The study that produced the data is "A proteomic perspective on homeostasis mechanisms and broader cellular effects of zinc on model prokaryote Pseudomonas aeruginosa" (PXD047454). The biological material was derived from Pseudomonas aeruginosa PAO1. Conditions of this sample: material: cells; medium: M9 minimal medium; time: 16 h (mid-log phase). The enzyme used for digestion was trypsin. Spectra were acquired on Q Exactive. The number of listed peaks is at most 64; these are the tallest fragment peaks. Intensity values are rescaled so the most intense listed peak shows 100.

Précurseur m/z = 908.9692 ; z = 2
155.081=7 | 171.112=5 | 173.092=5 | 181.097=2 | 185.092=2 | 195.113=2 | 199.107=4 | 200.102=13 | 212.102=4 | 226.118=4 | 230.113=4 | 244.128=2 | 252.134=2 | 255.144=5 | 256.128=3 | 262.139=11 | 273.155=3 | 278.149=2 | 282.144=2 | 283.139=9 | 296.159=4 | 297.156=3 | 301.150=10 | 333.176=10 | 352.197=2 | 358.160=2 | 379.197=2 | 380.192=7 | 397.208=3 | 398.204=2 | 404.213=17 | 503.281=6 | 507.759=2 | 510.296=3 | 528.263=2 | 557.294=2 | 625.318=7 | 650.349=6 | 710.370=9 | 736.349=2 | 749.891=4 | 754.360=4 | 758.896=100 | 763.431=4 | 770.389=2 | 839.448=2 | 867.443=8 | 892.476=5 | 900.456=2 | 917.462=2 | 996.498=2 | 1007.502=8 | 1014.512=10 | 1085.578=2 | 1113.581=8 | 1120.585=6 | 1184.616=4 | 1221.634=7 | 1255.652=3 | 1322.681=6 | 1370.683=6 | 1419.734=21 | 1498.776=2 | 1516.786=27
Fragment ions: 262.139 -> y2 +DK | 333.176 -> y3 +A | 404.213 -> y4 +A | 503.281 -> y5 +V | 650.349 -> y6 +F | 763.431 -> y7 +L | 892.476 -> y8 +E | 1007.502 -> y9 +D | 1120.585 -> y10 +L | 1221.634 -> y11 +T | 1322.681 -> y12 +T | 1419.734 -> y13 +P | 710.370 -> y13²⁺ | 1516.786 -> y14 +P | 758.896 -> y14²⁺ | 200.102 -> b3 +AGA | 301.150 -> b4 +T | 398.204 -> b5 +P | 244.128 -> y2-H2O | 1498.776 -> y14-H2O | 749.891 -> y14-H2O²⁺ | 283.139 -> b4-H2O | 380.192 -> b5-H2O | 273.155 -> a4 | 900.456 -> precursor-NH3²⁺ | 155.081 -> AT-H2O internal | 171.112 -> VA internal | 173.092 -> AT internal | 181.097 -> TP-H2O internal | 195.113 -> PP internal | 199.107 -> TP internal | 212.102 -> GAT-H2O internal | 230.113 -> GAT internal | 278.149 -> TPP-H2O internal | 296.159 -> TPP internal | 358.160 -> LDE internal | 397.208 -> TPPT internal | 528.263 -> PTTLD internal | 625.318 -> PPTTLD internal
Best hit: AGATPPTTLDELFVAADK, 0.99
Mods: none; Calculated monoisotopic mass: 1815.9254 Da; Precursor mass error: -0.9 ppm; Explained intensity: 81%; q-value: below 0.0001; Species: Pseudomonas aeruginosa; Measured neutral mass: 1815.924 Da; Residues the ladder does not order: A1-A3, D17-K18